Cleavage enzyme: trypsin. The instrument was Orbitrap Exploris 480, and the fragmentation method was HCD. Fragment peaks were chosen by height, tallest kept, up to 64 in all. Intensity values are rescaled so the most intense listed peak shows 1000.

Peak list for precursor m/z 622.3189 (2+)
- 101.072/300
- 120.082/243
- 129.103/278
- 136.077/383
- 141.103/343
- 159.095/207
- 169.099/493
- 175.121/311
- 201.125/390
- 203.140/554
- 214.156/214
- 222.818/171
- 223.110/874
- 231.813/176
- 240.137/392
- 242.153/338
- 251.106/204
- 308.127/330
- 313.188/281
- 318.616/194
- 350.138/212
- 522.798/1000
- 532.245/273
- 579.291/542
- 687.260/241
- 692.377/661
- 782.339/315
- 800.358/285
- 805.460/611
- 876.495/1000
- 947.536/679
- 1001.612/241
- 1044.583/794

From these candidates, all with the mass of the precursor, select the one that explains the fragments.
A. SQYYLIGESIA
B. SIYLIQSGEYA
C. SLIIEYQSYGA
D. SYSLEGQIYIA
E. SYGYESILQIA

E

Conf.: 0.99
Fragment annotation: 101.072 (imm(Q)), 136.077 (imm(Y)), 203.140 (y2), 223.110 (a2), 251.106 (b2), 308.127 (b3), 313.188 (y3-H2O), 350.138 (internal GYE), 687.260 (b6), 782.339 (b7-H2O), 800.358 (b7)
Looks chimeric with: LSPAALLEGFAR, 2+, precursor 622.86. Ions: 175.121 (y1), 201.125 (b2), 579.291 (y5), 692.377 (y6), 805.460 (y7), 947.536 (y9)